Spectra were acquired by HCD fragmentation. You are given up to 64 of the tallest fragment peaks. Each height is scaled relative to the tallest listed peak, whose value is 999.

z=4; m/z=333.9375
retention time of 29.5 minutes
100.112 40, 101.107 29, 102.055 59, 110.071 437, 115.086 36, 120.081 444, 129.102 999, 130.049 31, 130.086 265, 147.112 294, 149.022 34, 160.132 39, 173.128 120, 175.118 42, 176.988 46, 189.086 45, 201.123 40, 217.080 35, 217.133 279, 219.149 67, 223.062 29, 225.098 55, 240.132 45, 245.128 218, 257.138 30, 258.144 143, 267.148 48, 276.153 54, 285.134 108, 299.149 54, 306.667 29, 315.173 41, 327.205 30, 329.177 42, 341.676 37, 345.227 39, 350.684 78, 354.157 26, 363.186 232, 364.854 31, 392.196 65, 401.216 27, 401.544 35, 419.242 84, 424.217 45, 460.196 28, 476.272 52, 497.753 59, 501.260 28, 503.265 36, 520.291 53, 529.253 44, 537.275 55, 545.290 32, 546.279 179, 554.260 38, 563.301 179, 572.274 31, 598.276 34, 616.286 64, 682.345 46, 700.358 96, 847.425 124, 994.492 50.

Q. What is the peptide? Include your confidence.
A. IKPFFHSLSEK
Estimated probability: 99%

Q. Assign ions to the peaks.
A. 101.107 imm(K); 102.055 imm(E); 110.071 imm(H); 120.081 imm(F); 129.102 y1-H2O+; 130.086 y1-NH3+; 147.112 y1+; 173.128 SL-CO internal; 189.086 SE-CO internal; 201.123 SL internal; 217.080 SE internal; 217.133 PF-CO internal; 225.098 HS internal; 245.128 PF internal; 257.138 FH-CO internal; 258.144 y2-H2O+; 276.153 y2+; 285.134 FH internal; 341.676 y6-H2O++; 350.684 y6++; 363.186 y3+; 392.196 PFF internal; 424.217 y7++; 476.272 y4+; 497.753 y8++; 520.291 b9-H2O++; 529.253 PFFH internal; 537.275 y9-H2O++; 545.290 y5-H2O+; 546.279 y9++; 563.301 y5+; 616.286 PFFHS internal; 682.345 y6-H2O+; 700.358 y6+; 847.425 y7+; 994.492 y8+

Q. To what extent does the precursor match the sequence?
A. The error is -2.2 ppm, given a calculated m/z of 333.9382.

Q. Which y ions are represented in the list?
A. y1, y2, y3, y4, y5, y6, y7, y8 and y9.